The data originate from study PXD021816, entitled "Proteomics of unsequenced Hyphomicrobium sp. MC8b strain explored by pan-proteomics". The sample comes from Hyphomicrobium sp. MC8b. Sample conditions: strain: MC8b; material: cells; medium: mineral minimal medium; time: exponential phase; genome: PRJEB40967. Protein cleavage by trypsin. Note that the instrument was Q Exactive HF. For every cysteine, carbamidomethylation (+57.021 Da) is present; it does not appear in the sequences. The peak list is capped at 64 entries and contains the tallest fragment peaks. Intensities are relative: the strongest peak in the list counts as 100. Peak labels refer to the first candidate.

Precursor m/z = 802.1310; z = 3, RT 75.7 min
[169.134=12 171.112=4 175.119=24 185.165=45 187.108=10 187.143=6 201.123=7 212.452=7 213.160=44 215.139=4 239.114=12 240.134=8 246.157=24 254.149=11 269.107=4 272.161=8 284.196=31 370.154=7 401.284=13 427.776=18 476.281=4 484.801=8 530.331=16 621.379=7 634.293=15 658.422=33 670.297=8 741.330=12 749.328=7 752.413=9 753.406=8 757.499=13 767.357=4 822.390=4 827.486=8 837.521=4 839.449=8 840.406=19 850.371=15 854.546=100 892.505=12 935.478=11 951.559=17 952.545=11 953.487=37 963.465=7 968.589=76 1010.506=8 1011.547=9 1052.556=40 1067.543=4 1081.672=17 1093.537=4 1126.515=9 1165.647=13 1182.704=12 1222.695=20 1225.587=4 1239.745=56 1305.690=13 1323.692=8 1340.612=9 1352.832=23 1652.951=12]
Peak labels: 171.112 (internal VA), 175.119 (y1), 185.165 (a2), 187.143 (internal TI-CO), 201.123 (internal VT), 213.160 (b2), 215.139 (internal TI), 239.114 (internal TH), 254.149 (internal AVT-H2O), 269.107 (internal HM), 272.161 (internal AVT), 284.196 (b3), 370.154 (internal THM), 401.284 (y3), 427.776 (y7(2+)), 476.281 (y8-NH3(2+)), 484.801 (y8(2+)), 530.331 (y4), 621.379 (b6), 658.422 (y5), 752.413 (b7), 757.499 (y6), 837.521 (y7-NH3), 839.449 (b8), 854.546 (y7), 892.505 (y16(2+)), 935.478 (b9-H2O), 951.559 (y8-NH3), 953.487 (b9), 968.589 (y8), 1011.547 (y18(2+)), 1052.556 (b10), 1081.672 (y9), 1165.647 (b11), 1182.704 (y10), 1222.695 (y11-NH3), 1239.745 (y11), 1305.690 (b13-H2O), 1323.692 (b13), 1352.832 (y12), 1652.951 (y15)
Leading candidate: LVAVTHMSNVLGTINPVKEIIR
Reliability: very high
Chemical formula: C107H186N30O30S; Precursor error: +1.7 ppm; Precursor neutral mass: 2403.371 Da; Order taken from the database: L1-V2, T5-H6